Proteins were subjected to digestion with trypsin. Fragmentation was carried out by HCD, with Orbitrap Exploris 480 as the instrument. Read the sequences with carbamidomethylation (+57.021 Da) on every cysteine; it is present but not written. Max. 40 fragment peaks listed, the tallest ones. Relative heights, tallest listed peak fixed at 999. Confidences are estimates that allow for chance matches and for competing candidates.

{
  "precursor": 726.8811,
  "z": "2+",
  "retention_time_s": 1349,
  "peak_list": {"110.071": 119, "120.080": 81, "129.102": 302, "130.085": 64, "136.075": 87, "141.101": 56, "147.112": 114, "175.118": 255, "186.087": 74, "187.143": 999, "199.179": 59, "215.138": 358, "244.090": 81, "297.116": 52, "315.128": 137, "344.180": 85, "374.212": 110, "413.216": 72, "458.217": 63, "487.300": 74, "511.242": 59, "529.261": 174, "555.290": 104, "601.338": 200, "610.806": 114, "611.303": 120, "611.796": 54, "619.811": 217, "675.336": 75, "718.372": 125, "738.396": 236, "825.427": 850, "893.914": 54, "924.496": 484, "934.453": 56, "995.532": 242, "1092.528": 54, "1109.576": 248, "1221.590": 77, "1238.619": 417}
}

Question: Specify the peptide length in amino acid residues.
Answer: Residues: 13.

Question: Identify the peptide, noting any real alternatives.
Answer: TIENAVSHNLAQR
Reliability: high

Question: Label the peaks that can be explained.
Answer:
| m/z | ion |
|---|---|
| 110.071 | imm(H) |
| 175.118 | y1+ |
| 186.087 | int(NA) |
| 187.143 | a2+ |
| 215.138 | b2+ |
| 244.090 | int(EN) |
| 297.116 | int(ENA-H2O) |
| 315.128 | int(ENA) |
| 344.180 | b3+ |
| 374.212 | y3+ |
| 413.216 | y7++ |
| 458.217 | b4+ |
| 487.300 | y4+ |
| 529.261 | b5+ |
| 555.290 | y10++ |
| 601.338 | y5+ |
| 610.806 | y11-H2O++ |
| 611.303 | b6-NH3+ |
| 619.811 | y11++ |
| 738.396 | y6+ |
| 825.427 | y7+ |
| 924.496 | y8+ |
| 995.532 | y9+ |
| 1109.576 | y10+ |
| 1221.590 | y11-NH3+ |
| 1238.619 | y11+ |

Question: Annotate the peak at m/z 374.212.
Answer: The signal at m/z 374.212 corresponds to y3+, namely the last 3 residues (AQR), charge 1+.

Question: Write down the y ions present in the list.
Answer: y1, y3, y4, y5, y6, y7, y8, y9, y10 and y11.

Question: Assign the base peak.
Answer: The identity of the m/z 187.143 peak is a2+: the first 2 residues (TI), charge 1+, minus CO.